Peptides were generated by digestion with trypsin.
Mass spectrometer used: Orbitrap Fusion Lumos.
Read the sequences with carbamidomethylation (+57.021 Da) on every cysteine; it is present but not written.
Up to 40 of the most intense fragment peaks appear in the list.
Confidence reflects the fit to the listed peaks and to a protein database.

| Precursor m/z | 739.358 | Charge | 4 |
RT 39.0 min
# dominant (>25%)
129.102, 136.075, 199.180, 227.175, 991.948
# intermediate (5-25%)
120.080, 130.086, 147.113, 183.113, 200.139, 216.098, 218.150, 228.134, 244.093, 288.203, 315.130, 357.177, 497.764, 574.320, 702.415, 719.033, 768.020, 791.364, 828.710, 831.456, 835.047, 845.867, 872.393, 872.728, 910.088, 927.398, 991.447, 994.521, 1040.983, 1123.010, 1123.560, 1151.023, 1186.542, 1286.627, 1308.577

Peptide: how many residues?
Residues: 24.

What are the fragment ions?
ion	m/z
y1	147.113
y2	218.150
y5	574.320
y6	702.415
y7	831.456
y8	994.521
y8++	497.764
y9	1123.560
y10	1286.627
y13++	845.867
y14++	927.398
y15++	991.447
y16++	1040.983
y18++	1151.023
y19++	1186.542
y19+++	791.364
y21+++	872.393
y22+++	910.088
b2	227.175
y1-H2O	129.102
y1-NH3	130.086
y2-H2O	200.139
a2	199.180
int NE-CO	216.098
int LN	228.134
int NE	244.093
int NEA	315.130
int LNE	357.177
imm Y	136.075
y21+++ isotope	872.728
y15++ isotope	991.948

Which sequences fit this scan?
1. LLLNEAGYVKYCDEYEYEKNEIAK (almost certain, 99%)